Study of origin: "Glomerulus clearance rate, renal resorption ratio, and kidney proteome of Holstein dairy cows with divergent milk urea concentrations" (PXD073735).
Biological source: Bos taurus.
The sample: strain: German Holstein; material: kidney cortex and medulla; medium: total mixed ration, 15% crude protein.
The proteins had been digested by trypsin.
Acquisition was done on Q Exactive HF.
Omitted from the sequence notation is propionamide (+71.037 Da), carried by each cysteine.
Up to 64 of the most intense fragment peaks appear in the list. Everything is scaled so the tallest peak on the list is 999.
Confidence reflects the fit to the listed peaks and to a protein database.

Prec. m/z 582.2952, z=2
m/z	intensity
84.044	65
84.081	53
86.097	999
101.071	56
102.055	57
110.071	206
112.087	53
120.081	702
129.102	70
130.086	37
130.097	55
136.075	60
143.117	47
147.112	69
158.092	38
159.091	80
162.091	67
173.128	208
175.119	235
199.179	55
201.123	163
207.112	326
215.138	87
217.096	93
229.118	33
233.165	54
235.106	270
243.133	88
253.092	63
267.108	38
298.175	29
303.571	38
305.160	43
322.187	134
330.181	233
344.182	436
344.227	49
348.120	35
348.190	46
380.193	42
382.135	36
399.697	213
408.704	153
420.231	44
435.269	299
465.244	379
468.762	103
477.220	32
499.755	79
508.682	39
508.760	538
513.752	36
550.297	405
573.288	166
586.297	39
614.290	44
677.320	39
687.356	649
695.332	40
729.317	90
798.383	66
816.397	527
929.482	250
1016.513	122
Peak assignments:
immonium E-H2O	84.044
immonium L/I	86.097
immonium E	102.055
immonium H	110.071
immonium R-NH3	112.087
immonium F	120.081
y(1)-NH3	158.092
internal SL-CO	173.128
y(1)	175.119
internal SL	201.123
a(2)	207.112
internal LE-CO	215.138
b(2)-H2O	217.096
internal DI	229.118
b(2)	235.106
internal LE	243.133
internal HD	253.092
internal EH	267.108
y(2)-NH3	305.160
y(2)	322.187
b(3)-H2O	330.181
y(5)^2	344.182
b(3)	348.190
internal LEH	380.193
internal EHD	382.135
y(6)-H2O^2	399.697
y(6)^2	408.704
y(3)	435.269
y(7)^2	465.244
y(8)-H2O^2	499.755
y(8)^2	508.760
y(4)	550.297
precursor-H2O^2	573.288
a(5)	586.297
b(5)	614.290
y(5)	687.356
b(6)	729.317
y(6)-H2O	798.383
y(6)	816.397
y(7)	929.482
y(8)	1016.513
Proposed sequence: FSLEHDIFR (99%)
Modified residues: none
Formula: C54H78N14O15
Calculated monoisotopic mass: 1162.5771 Da
Share of listed intensity explained: 88%
Cleavages seen: 8 of 8
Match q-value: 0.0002
Source protein: Long-chain specific acyl-CoA dehydrogenase, mitochondrial (ACADL, A0AAA9U0U6)
Taxon: Bos taurus
Termini: one end was not made by the enzyme
Order taken from the database: none